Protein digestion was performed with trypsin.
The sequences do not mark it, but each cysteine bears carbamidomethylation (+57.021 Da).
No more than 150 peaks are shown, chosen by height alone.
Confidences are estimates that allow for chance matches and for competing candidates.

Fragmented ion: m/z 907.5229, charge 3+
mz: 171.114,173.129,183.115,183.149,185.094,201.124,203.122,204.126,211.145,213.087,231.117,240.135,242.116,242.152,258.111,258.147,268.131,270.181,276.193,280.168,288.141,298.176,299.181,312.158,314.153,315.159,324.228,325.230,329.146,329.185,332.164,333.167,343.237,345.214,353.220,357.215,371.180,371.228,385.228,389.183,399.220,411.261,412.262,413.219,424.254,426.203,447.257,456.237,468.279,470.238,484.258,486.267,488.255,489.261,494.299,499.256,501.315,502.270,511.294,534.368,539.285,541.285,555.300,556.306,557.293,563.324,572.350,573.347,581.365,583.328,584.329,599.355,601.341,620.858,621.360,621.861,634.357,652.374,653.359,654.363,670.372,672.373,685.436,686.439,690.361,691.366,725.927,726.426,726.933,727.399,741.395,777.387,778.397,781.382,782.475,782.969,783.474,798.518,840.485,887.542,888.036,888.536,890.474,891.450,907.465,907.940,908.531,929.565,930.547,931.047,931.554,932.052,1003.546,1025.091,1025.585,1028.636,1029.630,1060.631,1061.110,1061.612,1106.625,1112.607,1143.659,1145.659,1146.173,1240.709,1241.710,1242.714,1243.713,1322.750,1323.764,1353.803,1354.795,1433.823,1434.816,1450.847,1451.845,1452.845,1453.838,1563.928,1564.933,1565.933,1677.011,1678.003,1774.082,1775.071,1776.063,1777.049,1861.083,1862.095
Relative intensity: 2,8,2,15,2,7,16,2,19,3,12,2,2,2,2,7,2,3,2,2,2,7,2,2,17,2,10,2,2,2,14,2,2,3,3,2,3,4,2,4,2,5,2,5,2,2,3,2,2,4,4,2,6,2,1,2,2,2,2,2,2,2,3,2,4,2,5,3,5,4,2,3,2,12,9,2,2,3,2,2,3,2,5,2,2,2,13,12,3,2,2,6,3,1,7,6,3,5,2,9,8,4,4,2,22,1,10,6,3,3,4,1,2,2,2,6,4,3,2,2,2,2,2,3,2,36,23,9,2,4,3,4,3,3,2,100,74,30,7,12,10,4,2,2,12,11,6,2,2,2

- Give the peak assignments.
  y3+ 345.214; y4+ 501.315; y5+ 572.350; y6+ 685.436; y7+ 798.518; y8+ 929.565; y9+ 1028.636; y10+ 1143.659; y11+ 1240.709; y11++ 620.858; y12+ 1353.803; y13+ 1450.847; y13++ 725.927; y14+ 1563.928; y14++ 782.475; y15+ 1677.011; y16+ 1774.082; y16++ 887.542; y17+ 1861.083; y19++ 1025.091; y22++ 1145.659; b2+ 231.117; b3+ 332.164; b5+ 488.255; b6+ 601.341; b7+ 672.373; y4-H2O++ 242.152; y10-H2O++ 563.324; y13-NH3+ 1433.823; b3-H2O+ 314.153; b4-H2O+ 413.219; b5-H2O+ 470.238; b6-H2O+ 583.328; b7-H2O+ 654.363; b8-H2O+ 741.395; a2+ 203.122; a6+ 573.347; internal GI 171.114; internal VT-CO 173.129; internal PI-CO 183.149; internal SP 185.094; internal VT 201.124; internal PI 211.145; internal PD 213.087; internal TVG-H2O 240.135; internal TVG 258.147; internal VGI 270.181; internal SPI-H2O 280.168; internal SPI 298.176; internal PDV 312.158; internal PIL 324.228; internal GIAS 329.185; internal VTVG 357.215; internal TVGI 371.228; internal SPIL 411.261; internal PILPL 534.368; a2+ 13C 204.126; internal SPI 13C 299.181; b3-H2O+ 13C 315.159; internal PIL 13C 325.230; b3+ 13C 333.167; internal SPIL 13C 412.262; b5+ 13C 489.261; b6-H2O+ 13C 584.329; y11++ 13C 621.360; y11++ 13C2 621.861; y6+ 13C 686.439; y13++ 13C 726.426; y13++ 13C2 726.933; y16++ 13C 888.036; y16++ 13C2 888.536; y19++ 13C 1025.585; y9+ 13C 1029.630; y11+ 13C 1241.710; y11+ 13C2 1242.714; y11+ 13C3 1243.713; y12+ 13C 1354.795; y13-NH3+ 13C 1434.816; y13+ 13C 1451.845; y13+ 13C2 1452.845; y13+ 13C3 1453.838; y14+ 13C 1564.933; y14+ 13C2 1565.933; y15+ 13C 1678.003; y16+ 13C 1775.071; y16+ 13C2 1776.063; y17+ 13C 1862.095

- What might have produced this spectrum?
  MVTVGIASTSPILPLPDVMLLARPTK
Match confidence: 0.99

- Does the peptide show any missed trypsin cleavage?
  None were missed.